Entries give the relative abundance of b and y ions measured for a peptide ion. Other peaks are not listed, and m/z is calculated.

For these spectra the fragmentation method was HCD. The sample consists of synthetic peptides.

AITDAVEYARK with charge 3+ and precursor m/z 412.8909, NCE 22
147.113 1 y(1)
185.128 11 b(2)
269.161 1 y(4)++
286.176 1 b(3)
303.214 1 y(2)
333.682 1 y(5)++
374.251 2 y(3)
383.216 3 y(6)++
418.735 9 y(7)++
472.240 1 b(5)
476.248 7 y(8)++
526.772 100 y(9)++
537.314 4 y(4)
545.780 1 b(10)++
571.309 1 b(6)
583.314 5 y(10)++
666.357 7 y(5)
700.351 1 b(7)
765.425 2 y(6)
836.462 2 y(7)
951.489 1 y(8)
1052.537 1 y(9)

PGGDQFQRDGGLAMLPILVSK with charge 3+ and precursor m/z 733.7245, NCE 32
147.113 44 y(1)
155.081 27 b(2)
212.103 11 b(3)
234.145 80 y(2)
327.130 31 b(4)
328.721 9 y(6)++
333.213 33 y(3)
446.297 29 y(4)
501.225 18 b(9)++
558.247 25 b(11)++
614.789 41 b(12)++
650.307 100 b(13)++
656.434 66 y(6)
715.828 88 b(14)++
769.518 19 y(7)
772.370 87 b(15)++
820.896 24 b(16)++
872.993 12 y(16)++
877.438 35 b(17)++
900.559 13 y(8)
937.022 16 y(17)++
971.596 22 y(9)
994.535 23 y(18)++
1023.046 15 y(19)++
1051.557 44 y(20)++
1299.608 10 b(13)
1430.648 15 b(14)
1543.732 19 b(15)

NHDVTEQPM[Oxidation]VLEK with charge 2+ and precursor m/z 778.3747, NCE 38
147.113 18 y(1)
252.109 100 b(2)
276.155 17 y(2)
348.651 2 b(6)++
367.136 63 b(3)
389.239 23 y(3)
412.680 6 b(7)++
461.207 7 b(8)++
466.204 24 b(4)
488.308 13 y(4)
534.724 2 b(9)++
567.252 9 b(5)
635.343 2 y(5)
696.295 14 b(6)
721.353 1 y(12)++
732.396 26 y(6)
824.353 38 b(7)
860.455 2 y(7)
921.406 1 b(8)
989.497 3 y(8)
1068.442 4 b(9)
1090.545 5 y(9)
1167.510 1 b(10)
1189.613 2 y(10)
1304.640 3 y(11)

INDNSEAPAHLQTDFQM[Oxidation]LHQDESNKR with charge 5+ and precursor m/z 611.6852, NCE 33
175.119 45 y(1)
228.134 49 b(2)
252.648 8 y(4)++
303.214 9 y(2)
317.169 9 y(5)++
338.497 2 y(8)+++
343.161 21 b(3)
417.257 6 y(3)
425.203 2 y(10)+++
438.712 4 y(7)++
457.204 6 b(4)
504.289 20 y(4)
507.242 49 y(8)++
516.912 6 y(12)+++
525.236 2 b(10)++
544.236 6 b(5)
555.255 8 y(13)+++
563.784 17 y(9)++
633.331 23 y(5)
637.301 33 y(10)++
645.807 3 b(12)++
669.318 7 y(16)+++
673.279 4 b(6)
701.331 12 y(11)++
715.004 41 y(17)+++
738.683 12 y(18)+++
748.358 30 y(6)
771.034 100 y(19)+++
774.865 29 y(12)++
794.713 69 y(20)+++
832.378 27 y(13)++
837.728 10 y(21)+++
841.369 5 b(8)
866.738 22 y(22)+++
876.417 37 y(7)
882.902 25 y(14)++
904.753 5 y(23)+++
946.931 17 y(15)++
1003.473 23 y(16)++
1013.476 27 y(8)
1072.003 8 y(17)++
1126.560 8 y(9)
1156.048 5 y(19)++

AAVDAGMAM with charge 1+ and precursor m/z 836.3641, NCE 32
143.081 43 b(2)
221.095 70 y(2)
242.150 26 b(3)
352.136 14 y(3)
357.177 100 b(4)
428.214 23 b(5)
485.235 98 b(6)
616.276 48 b(7)

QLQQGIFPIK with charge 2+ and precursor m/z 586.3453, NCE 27
147.113 28 y(1)
242.150 29 b(2)
260.197 5 y(2)
357.250 100 y(3)
370.208 19 b(3)
401.745 3 y(7)++
465.774 10 y(8)++
498.267 3 b(4)
504.318 80 y(4)
522.316 3 y(9)++
555.289 1 b(5)
617.402 9 y(5)
668.373 4 b(6)
674.424 78 y(6)
802.482 52 y(7)
815.441 6 b(7)
930.541 64 y(8)
1025.578 2 b(9)
1043.625 8 y(9)

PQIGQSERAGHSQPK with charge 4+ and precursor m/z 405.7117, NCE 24
147.113 4 y(1)
226.119 44 b(2)
230.132 2 y(4)++
244.166 26 y(2)
294.163 1 y(8)+++
298.661 6 y(5)++
339.203 7 b(3)
366.188 3 y(10)+++
372.224 1 y(3)
387.863 17 b(11)+++
396.224 6 b(4)
408.874 4 y(11)+++
416.874 7 b(12)+++
427.881 26 y(12)+++
440.741 4 y(8)++
459.256 25 y(4)
459.560 15 b(13)+++
465.576 73 y(13)+++
491.911 3 b(14)+++
505.262 8 y(9)++
508.262 11 y(14)+++
512.762 11 b(10)++
548.778 58 y(10)++
581.292 5 b(11)++
596.315 1 y(5)
612.808 16 y(11)++
624.808 4 b(12)++
641.318 100 y(12)++
688.837 7 b(13)++
697.860 6 y(13)++

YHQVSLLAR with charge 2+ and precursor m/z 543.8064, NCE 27
175.119 4 y(1)
246.156 2 y(2)
301.130 100 b(2)
359.240 2 y(3)
393.745 1 y(7)++
429.188 26 b(3)
462.275 68 y(8)++
472.324 3 y(4)
528.257 8 b(4)
559.356 23 y(5)
615.289 1 b(5)
658.425 34 y(6)
728.373 2 b(6)
786.483 97 y(7)
841.457 1 b(7)
912.494 1 b(8)
923.542 1 y(8)

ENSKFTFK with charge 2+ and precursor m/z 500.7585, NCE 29
147.113 100 y(1)
244.093 18 b(2)
294.181 54 y(2)
331.125 3 b(3)
335.700 2 y(5)++
379.216 22 y(6)++
395.229 51 y(3)
436.237 43 y(7)++
459.220 2 b(4)
542.297 85 y(4)
606.288 7 b(5)
670.392 30 y(5)
707.336 10 b(6)
757.424 81 y(6)
854.404 19 b(7)
871.467 11 y(7)

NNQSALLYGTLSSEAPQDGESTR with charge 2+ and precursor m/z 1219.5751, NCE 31
175.119 14 y(1)
229.093 17 b(2)
276.167 3 y(2)
357.152 25 b(3)
363.199 18 y(3)
444.184 13 b(4)
492.241 3 y(4)
515.221 10 b(5)
549.263 92 y(5)
628.305 23 b(6)
664.290 12 y(6)
741.389 13 b(7)
889.401 100 y(8)
904.452 11 b(8)
960.438 50 y(9)
962.468 5 y(18)++
1062.521 5 b(10)
1089.481 15 y(10)
1175.605 17 b(11)
1176.513 28 y(11)
1263.545 54 y(12)
1376.629 23 y(13)
1477.677 19 y(14)
1534.698 78 y(15)
1697.761 57 y(16)
1810.845 24 y(17)
1923.929 11 y(18)

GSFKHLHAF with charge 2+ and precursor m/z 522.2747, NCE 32
145.061 11 b(2)
166.086 59 y(1)
237.123 50 y(2)
292.129 2 b(3)
312.666 2 y(5)++
374.182 80 y(3)
376.714 19 y(6)++
404.217 83 b(7)++
420.224 10 b(4)
439.735 100 b(8)++
450.248 33 y(7)++
487.266 23 y(4)
493.764 18 y(8)++
557.283 9 b(5)
624.325 61 y(5)
670.367 48 b(6)
752.420 33 y(6)
807.426 33 b(7)
878.463 4 b(8)
899.489 11 y(7)

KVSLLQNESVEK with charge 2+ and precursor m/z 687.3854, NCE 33
147.113 24 y(1)
228.171 19 b(2)
276.155 24 y(2)
315.203 9 b(3)
375.224 9 y(3)
428.287 10 b(4)
456.761 2 b(8)++
462.256 27 y(4)
473.746 1 y(8)++
500.277 2 b(9)++
541.371 10 b(5)
591.298 11 y(5)
669.429 7 b(6)
705.341 29 y(6)
783.472 2 b(7)
833.400 33 y(7)
912.515 7 b(8)
946.484 44 y(8)
999.547 12 b(9)
1059.568 18 y(9)
1098.615 9 b(10)
1146.600 100 y(10)
1227.658 9 b(11)
1245.668 27 y(11)

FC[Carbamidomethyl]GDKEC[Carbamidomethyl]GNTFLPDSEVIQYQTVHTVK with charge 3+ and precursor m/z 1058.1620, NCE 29
147.113 31 y(1)
308.106 48 b(2)
347.229 36 y(3)
484.288 65 y(4)
585.221 52 b(10)++
608.838 19 y(10)++
684.404 28 y(6)
812.462 27 y(7)
872.449 71 y(15)++
975.526 100 y(8)
1103.584 99 y(9)
1169.435 44 b(10)
1216.668 100 y(10)
1315.737 32 y(11)
1413.629 27 b(24)++
1429.588 76 b(12)
1743.891 81 y(15)
1956.810 17 b(17)

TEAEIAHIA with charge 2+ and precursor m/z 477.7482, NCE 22
203.139 3 y(2)
231.098 69 b(2)
302.135 12 b(3)
327.184 1 y(6)++
340.198 5 y(3)
362.703 2 y(7)++
376.682 4 b(7)++
411.235 12 y(4)
427.224 2 y(8)++
431.177 8 b(4)
433.224 6 b(8)++
524.319 14 y(5)
544.261 2 b(5)
615.298 1 b(6)
653.362 18 y(6)
724.399 100 y(7)
752.357 4 b(7)
853.441 4 y(8)
865.441 1 b(8)